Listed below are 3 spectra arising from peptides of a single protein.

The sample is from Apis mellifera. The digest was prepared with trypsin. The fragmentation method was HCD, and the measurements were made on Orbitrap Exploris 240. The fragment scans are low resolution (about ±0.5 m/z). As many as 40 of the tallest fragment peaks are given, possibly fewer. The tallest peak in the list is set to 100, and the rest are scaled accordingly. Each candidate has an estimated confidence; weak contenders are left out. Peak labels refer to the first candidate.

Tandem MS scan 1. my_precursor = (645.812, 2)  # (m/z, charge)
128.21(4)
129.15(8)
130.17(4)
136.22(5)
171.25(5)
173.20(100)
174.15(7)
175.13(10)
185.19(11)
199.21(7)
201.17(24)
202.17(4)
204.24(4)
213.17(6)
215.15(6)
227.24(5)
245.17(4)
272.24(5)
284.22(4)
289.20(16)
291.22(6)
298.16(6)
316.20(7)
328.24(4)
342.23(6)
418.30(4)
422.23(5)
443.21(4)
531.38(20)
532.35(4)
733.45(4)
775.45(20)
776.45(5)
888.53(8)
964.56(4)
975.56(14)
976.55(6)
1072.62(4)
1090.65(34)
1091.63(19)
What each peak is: 173.20 (a2), 175.13 (y1), 201.17 (b2), 272.24 (y2-NH3), 289.20 (y2), 298.16 (b3-H2O), 316.20 (b3), 418.30 (y3), 531.38 (y4), 532.35 (y4+i), 775.45 (y6), 776.45 (y6+i), 888.53 (y7), 975.56 (y8), 976.55 (y8+i), 1072.62 (y9-H2O), 1090.65 (y9), 1091.63 (y9+i)
Top candidate: TVDSLEDLENR
Confidence: 99%

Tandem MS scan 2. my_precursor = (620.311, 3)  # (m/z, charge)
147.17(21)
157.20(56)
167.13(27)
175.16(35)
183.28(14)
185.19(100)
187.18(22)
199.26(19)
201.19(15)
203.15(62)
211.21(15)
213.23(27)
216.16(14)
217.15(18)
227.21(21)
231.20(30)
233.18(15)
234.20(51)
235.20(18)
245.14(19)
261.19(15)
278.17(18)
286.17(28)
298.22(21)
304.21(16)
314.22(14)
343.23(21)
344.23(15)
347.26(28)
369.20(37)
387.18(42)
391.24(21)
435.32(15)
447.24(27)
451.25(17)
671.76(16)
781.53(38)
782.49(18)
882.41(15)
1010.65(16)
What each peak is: 147.17 (y1), 175.16 (a2), 185.19 (b2-H2O), 203.15 (b2), 216.16 (y2-H2O), 217.15 (y2-NH3), 234.20 (y2), 286.17 (b3-H2O), 304.21 (b3), 347.26 (y3), 387.18 (b4-H2O), 391.24 (y7(2+)), 671.76 (y12(2+)), 781.53 (y7), 782.49 (y7+i), 1010.65 (y9)
Top candidate: SDTTLPSFDNPSHIISK
Confidence: 99%

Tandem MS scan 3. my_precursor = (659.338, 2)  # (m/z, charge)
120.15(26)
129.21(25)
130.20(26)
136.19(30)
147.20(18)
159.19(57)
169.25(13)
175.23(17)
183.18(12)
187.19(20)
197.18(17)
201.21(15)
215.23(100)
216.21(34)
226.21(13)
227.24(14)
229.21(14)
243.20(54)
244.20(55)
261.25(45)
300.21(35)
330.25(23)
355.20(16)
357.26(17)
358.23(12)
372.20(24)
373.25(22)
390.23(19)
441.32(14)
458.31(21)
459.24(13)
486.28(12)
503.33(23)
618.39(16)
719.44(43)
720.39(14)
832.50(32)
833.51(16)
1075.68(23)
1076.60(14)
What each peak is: 129.21 (y1-H2O), 130.20 (y1-NH3), 147.20 (y1), 159.19 (immonium W), 215.23 (a2), 226.21 (b2-NH3), 243.20 (b2), 244.20 (y2-NH3), 261.25 (y2), 300.21 (b3), 372.20 (y3-H2O), 390.23 (y3), 458.31 (a4), 486.28 (b4), 503.33 (y4), 618.39 (y5), 719.44 (y6), 720.39 (y6+i), 832.50 (y7), 833.51 (y7+i), 1075.68 (y9), 1076.60 (y9+i)
Top candidate: LEGWLTDIENK
Confidence: 99%

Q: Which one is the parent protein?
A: Nucleoprotein TPR isoform X1 (LOC413792, A0A7M7MP33).

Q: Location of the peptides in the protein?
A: TVDSLEDLENR (106-116), LEGWLTDIENK (117-127), SDTTLPSFDNPSHIISK (135-151).

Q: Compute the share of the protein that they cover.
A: 7% (39 of 570 residues).